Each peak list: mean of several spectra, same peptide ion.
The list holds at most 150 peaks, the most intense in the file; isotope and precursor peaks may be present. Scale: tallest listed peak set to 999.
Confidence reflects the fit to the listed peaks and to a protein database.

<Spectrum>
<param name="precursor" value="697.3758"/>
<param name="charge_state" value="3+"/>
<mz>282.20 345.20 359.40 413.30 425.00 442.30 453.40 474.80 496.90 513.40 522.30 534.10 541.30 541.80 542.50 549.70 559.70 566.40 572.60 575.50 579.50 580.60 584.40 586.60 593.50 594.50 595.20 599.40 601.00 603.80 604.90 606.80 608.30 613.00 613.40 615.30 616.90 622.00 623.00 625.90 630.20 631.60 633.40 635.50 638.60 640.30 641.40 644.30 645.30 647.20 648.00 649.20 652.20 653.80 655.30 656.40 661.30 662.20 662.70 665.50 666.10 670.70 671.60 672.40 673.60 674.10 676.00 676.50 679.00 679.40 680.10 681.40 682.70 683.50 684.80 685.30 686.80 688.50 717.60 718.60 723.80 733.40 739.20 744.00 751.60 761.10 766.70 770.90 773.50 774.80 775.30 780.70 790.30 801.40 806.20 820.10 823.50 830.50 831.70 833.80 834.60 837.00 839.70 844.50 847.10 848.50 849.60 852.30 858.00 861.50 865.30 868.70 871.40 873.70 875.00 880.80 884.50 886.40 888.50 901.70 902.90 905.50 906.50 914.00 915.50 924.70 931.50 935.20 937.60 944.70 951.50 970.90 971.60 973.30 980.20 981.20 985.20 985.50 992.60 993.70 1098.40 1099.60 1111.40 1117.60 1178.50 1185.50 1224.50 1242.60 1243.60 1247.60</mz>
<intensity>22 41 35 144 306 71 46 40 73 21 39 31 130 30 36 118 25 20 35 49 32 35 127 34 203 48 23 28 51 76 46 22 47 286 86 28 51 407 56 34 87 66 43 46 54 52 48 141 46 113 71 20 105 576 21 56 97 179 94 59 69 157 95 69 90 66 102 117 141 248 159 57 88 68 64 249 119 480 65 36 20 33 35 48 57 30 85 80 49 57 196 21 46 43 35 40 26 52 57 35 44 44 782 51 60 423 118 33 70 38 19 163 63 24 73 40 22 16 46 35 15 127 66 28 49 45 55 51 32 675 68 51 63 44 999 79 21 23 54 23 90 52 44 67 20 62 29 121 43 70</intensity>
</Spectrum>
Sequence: STSHVEETGGLSGPPLKPIAL
Match probability: 0.99
Elemental formula: C92H152N24O31 | From protein: Dihydroorotate dehydrogenase (quinone), mitochondrial (ura3, P32747) | Species: Schizosaccharomyces pombe | Residues whose order the peaks leave open: S1-T8, P15-L16, P18-I19
Identified fragments: 413.30 = y4, 425.00 = y8^2+, 541.30 = y5, 549.70 = b11^2+, 584.40 = b12-H2O^2+, 593.50 = b12^2+, 613.00 = b13-H2O^2+, 622.00 = b13^2+, 630.20 = b19^3+, 653.80 = b20^3+, 661.30 = y14^2+ or b14-H2O^2+, 670.70 = b14^2+, 775.30 = b16^2+, 839.70 = y17^2+ or b17^2+, 848.50 = y8, 849.60 = y8 isotope, 871.40 = b8, 905.50 = y9, 906.50 = y9 isotope, 944.70 = b19^2+, 980.20 = b20^2+, 985.50 = b10, 992.60 = y10, 993.70 = y10 isotope, 1098.40 = b11, 1099.60 = b11 isotope, 1185.50 = b12, 1242.60 = b13, 1243.60 = b13 isotope

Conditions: Species: Schizosaccharomyces pombe. Precursor fragmentation: CID. Fragments were measured at unit resolution, so match them within 0.5 m/z.